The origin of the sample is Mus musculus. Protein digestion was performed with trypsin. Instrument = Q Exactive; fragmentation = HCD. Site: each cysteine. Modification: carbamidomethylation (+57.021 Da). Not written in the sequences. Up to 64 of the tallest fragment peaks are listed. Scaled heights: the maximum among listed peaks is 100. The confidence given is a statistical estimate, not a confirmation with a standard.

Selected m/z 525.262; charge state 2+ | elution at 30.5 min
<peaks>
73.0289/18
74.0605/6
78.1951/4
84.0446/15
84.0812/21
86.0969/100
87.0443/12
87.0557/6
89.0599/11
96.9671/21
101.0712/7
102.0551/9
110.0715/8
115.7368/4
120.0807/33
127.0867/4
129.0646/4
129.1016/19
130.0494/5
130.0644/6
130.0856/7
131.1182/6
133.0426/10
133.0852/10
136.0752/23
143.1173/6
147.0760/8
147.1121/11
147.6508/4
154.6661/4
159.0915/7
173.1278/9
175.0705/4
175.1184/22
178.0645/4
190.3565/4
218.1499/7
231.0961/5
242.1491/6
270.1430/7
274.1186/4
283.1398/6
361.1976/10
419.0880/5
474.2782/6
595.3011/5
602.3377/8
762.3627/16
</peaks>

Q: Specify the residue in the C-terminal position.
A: The residue is arginine (R).

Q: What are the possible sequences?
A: SSLCQLWR (99%)

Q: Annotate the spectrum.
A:
Imm-Q-NH3: 84.0446
Imm-L/I: 86.0969
Imm-Q: 101.0712
Imm-C(cam): 133.0426
a(2): 147.0760
Imm-W: 159.0915
b(2): 175.0705
y(1): 175.1184
b(3)-H2O: 270.1430
y(2): 361.1976
y(3): 474.2782
y(4): 602.3377
y(5): 762.3627

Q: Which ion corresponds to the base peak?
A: The peak at m/z 86.0969 is assigned to Imm-L/I, which represents the immonium ion of leucine or isoleucine.

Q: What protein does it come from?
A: Uncharacterized aarF domain-containing protein kinase 5 (Adck5, Q80V03), residues 395 to 402.